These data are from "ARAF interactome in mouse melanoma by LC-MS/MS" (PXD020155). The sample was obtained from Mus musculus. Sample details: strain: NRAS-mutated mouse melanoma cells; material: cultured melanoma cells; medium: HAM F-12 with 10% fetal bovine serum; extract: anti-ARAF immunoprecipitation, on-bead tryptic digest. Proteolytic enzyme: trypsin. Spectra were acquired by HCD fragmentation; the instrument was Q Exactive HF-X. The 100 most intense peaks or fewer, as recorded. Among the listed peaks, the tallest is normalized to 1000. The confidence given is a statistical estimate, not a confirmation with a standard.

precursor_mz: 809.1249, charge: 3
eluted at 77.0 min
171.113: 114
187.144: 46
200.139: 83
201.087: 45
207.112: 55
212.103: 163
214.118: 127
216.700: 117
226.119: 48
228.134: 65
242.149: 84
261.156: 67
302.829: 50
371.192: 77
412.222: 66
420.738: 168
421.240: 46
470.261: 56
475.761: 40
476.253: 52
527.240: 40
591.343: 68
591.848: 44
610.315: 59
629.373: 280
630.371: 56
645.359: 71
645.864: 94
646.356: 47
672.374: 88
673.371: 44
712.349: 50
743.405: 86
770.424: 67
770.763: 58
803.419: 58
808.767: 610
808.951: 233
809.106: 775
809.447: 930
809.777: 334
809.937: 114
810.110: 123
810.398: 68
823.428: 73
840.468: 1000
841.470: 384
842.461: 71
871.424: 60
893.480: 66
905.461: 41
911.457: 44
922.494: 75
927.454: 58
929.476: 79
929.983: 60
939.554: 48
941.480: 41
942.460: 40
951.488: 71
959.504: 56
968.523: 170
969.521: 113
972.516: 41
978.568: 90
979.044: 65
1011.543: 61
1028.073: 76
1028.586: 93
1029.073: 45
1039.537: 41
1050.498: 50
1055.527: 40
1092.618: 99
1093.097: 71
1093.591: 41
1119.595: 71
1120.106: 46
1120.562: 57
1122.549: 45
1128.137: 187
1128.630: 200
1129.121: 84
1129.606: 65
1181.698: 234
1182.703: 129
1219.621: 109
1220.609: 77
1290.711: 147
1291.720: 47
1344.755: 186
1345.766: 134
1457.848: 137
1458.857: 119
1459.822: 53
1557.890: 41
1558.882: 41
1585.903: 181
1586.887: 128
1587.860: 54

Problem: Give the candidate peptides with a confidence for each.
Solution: AVAEVLVRTIEYLQPNPASRAK, probability 99%

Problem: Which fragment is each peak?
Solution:
- 171.11: b2
- 200.14: y2-H2O
- 201.09: int AE
- 212.10: int PN
- 226.12: int QP
- 242.15: b3
- 371.19: b4
- 412.22: y8-NH3^2
- 420.74: y8^2
- 421.24: y8^2 isotope
- 470.26: b5
- 475.76: y9-H2O^2
- 476.25: y9-NH3^2
- 591.34: b11^2
- 591.85: b11^2 isotope
- 629.37: y6
- 630.37: y6 isotope
- 743.41: y7
- 823.43: y8-NH3
- 840.47: y8
- 841.47: y8 isotope
- 939.55: b9
- 951.49: y9-NH3
- 968.52: y9
- 969.52: y9 isotope
- 978.57: y17^2
- 1028.07: y18^2
- 1092.62: y19^2
- 1119.60: y20-NH3^2
- 1120.11: y20-NH3^2 isotope
- 1128.14: y20^2
- 1128.63: y20^2 isotope
- 1181.70: b11
- 1182.70: b11 isotope
- 1344.76: b12
- 1345.77: b12 isotope
- 1457.85: b13
- 1458.86: b13 isotope
- 1557.89: a14
- 1558.88: a14 isotope
- 1585.90: b14
- 1587.86: y14

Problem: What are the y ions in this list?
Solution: y6, y7, y8, y9, y14, y17, y18, y19 and y20.

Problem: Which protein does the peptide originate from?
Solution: Endophilin-A2 (Sh3gl1, Q62419), residues 46 to 67.